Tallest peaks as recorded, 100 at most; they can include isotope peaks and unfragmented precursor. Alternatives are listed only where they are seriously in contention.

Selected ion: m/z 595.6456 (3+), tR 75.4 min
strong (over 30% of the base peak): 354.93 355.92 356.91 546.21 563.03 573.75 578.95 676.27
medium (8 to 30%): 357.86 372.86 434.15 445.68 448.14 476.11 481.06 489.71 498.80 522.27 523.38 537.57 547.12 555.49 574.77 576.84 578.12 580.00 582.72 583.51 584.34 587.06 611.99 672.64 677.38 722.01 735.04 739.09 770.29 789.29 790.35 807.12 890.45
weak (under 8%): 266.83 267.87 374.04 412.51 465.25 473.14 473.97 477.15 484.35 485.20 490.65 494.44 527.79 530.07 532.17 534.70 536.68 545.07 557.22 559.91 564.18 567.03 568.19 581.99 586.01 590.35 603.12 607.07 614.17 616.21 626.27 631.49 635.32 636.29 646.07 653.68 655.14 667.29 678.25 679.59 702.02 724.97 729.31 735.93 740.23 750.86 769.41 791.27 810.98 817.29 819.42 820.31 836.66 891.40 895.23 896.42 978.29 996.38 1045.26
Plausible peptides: {"N(+0.98)GGLGHMNITLLSDITK": "85%", "NGGLGHMN(+0.98)ITLLSDITK": "10%"}
These differ only in where the modification sits.
Molecular formula: C76H129N21O26S
Calculated mass: 1783.9138 Da
Precursor error: +0.6 ppm
Matched intensity: 31%
Measured neutral mass: 1783.915 Da
Residues the ladder does not order: N1-G2, G3-L4, G5-I9, D14-K17
Annotated peaks for the first candidate: 445.68 (y8^2+) | 448.14 (b9^2+) | 476.11 (y4) | 477.15 (y4 13C) | 489.71 (b10-H2O^2+) | 498.80 (b10^2+) | 546.21 (b11-H2O^2+ or y5-NH3) | 555.49 (b11^2+) | 563.03 (y5) | 564.18 (y5 13C) | 611.99 (b12^2+) | 676.27 (y6) | 677.38 (y6 13C) | 722.01 (y13^2+) | 789.29 (y7) | 790.35 (y7 13C) | 807.12 (y15^2+) | 890.45 (y8) | 891.40 (y8 13C) | 895.23 (b9) | 896.42 (b9 13C) | 996.38 (b10)

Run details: The proteins underwent trypsin digestion. Dissociation method: CID. Low-resolution MS/MS; allow 0.5 m/z on fragment masses.